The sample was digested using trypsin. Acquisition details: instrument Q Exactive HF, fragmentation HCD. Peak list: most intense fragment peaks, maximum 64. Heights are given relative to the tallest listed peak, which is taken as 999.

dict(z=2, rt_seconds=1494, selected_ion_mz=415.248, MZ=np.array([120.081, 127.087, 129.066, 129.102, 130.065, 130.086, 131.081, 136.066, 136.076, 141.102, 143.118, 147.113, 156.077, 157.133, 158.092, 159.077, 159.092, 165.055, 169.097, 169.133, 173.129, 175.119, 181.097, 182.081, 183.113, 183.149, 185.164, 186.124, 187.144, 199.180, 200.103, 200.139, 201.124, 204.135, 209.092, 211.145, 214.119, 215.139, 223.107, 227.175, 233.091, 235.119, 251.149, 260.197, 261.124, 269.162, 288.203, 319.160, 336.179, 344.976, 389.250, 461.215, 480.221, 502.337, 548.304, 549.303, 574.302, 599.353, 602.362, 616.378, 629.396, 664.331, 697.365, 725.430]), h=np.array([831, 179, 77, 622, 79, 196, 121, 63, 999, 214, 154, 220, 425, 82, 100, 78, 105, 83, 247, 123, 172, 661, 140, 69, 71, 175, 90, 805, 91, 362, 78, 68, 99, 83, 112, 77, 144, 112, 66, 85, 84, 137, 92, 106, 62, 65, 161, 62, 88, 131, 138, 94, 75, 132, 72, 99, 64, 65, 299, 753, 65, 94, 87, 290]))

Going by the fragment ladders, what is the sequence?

At charge 2+, a precursor m/z of 415.248 gives a neutral mass of 828.481 Da.

y ladder from the C-terminus, baseline water + proton = 19.018:
y1 175.119: +156.101 = R
y2 288.203: +113.084 = L/I
y3 389.250: +101.047 = T
y4 502.337: +113.087 = L/I
y5 616.378: +114.041 = N
End of the y ladder to MH+: 213.11 = possibly G + R, or N + V (order not shown)

Partial sequence: [213.11]NLTLR. Any L could be I.

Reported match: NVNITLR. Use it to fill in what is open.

Gap 213.11 -> NV (213.111)
The peptide's calculated mass is 828.482 Da.

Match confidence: 99%
What each peak is: 175.119 (y1) | 288.203 (y2) | 389.250 (y3) | 502.337 (y4) | 616.378 (y5) | 214.119 (b2) | 158.092 (y1-17) | 599.353 (y5-17) | 186.124 (a2)